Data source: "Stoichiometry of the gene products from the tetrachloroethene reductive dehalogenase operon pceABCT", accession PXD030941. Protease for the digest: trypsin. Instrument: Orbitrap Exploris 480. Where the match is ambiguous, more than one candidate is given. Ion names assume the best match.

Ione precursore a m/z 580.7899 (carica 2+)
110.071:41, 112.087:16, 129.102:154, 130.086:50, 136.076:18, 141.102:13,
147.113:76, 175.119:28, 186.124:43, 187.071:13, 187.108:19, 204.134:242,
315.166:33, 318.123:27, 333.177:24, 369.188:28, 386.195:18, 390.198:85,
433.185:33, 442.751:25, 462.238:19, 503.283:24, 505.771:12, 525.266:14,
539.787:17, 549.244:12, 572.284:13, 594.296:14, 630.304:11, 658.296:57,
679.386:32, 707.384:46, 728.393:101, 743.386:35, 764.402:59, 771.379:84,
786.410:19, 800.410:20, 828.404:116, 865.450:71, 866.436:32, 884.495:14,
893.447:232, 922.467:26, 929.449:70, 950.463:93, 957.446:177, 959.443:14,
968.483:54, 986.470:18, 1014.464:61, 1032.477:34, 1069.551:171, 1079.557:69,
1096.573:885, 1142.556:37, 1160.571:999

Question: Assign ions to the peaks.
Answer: [(147.113, "y1 +K"), (204.134, "y2 +G"), (333.177, "y3 +E"), (390.198, "y4 +G"), (503.283, "y5 +L"), (728.393, "y8 +PGA"), (884.495, "y9 +R"), (442.751, "y9 2+"), (433.185, "b3 +M[Oxidation]ER"), (658.296, "b6 +PGA"), (771.379, "b7 +L"), (386.195, "b7 2+"), (828.404, "b8 +G"), (957.446, "b9 +E"), (1014.464, "b10 +G"), (129.102, "y1-H2O"), (130.086, "y1-NH3"), (186.124, "y2-H2O"), (187.108, "y2-NH3"), (315.166, "y3-H2O"), (369.188, "b3-CH4SO"), (594.296, "b6-CH4SO"), (707.384, "b7-CH4SO"), (764.402, "b8-CH4SO"), (893.447, "b9-CH4SO"), (950.463, "b10-CH4SO"), (630.304, "a6"), (743.386, "a7"), (800.410, "a8"), (929.449, "a9"), (986.470, "a10"), (1160.571, "prec"), (525.266, "int PGALGE"), (112.087, "imm. R-NH3")]

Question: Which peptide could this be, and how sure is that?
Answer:
  M[Oxidation]ERPGALGEGK: 99%